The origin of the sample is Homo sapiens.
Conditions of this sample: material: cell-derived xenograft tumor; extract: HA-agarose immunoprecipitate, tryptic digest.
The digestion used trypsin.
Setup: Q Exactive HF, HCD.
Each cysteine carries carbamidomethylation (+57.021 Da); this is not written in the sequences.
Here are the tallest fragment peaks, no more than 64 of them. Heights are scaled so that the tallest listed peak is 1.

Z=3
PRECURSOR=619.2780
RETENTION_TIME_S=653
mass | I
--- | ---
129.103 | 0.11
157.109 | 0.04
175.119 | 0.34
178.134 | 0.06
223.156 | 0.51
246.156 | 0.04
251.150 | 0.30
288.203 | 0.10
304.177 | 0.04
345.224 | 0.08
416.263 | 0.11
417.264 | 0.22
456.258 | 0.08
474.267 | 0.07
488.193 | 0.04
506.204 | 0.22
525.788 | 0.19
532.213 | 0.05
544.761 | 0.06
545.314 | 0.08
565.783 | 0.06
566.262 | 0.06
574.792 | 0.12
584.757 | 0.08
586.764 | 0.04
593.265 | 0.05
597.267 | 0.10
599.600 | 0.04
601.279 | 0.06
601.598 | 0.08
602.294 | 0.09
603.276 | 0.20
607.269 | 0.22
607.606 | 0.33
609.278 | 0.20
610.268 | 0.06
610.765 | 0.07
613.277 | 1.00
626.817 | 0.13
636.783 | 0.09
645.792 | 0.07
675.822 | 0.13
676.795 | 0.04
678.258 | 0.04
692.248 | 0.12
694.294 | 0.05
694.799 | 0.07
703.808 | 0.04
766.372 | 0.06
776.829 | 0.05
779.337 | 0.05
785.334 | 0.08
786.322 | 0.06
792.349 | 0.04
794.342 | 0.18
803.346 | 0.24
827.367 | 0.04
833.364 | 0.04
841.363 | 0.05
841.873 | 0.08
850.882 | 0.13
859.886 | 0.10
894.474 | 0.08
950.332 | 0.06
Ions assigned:
613.28	prec-H2O+++
223.16	a2
175.12	y1
251.15	b2
803.35	y13++
525.79	y8++
794.34	y13-H2O++
850.88	y14-H2O++
675.82	y11-NH3++
626.82	y10++
574.79	y9-NH3++
859.89	y14++
456.26	y4-H2O
894.47	y7
345.22	y3
474.27	y4
766.37	y6
841.36	b14++
246.16	y2
304.18	b3-H2O
157.11	y1-H2O
Putative peptide: HIAEDSDRKYEEVAR and a calcium ion in place of two protons (+37.947 Da), position not fixed by the fragments
How sure: probable
Other contenders: none
Taxon: Homo sapiens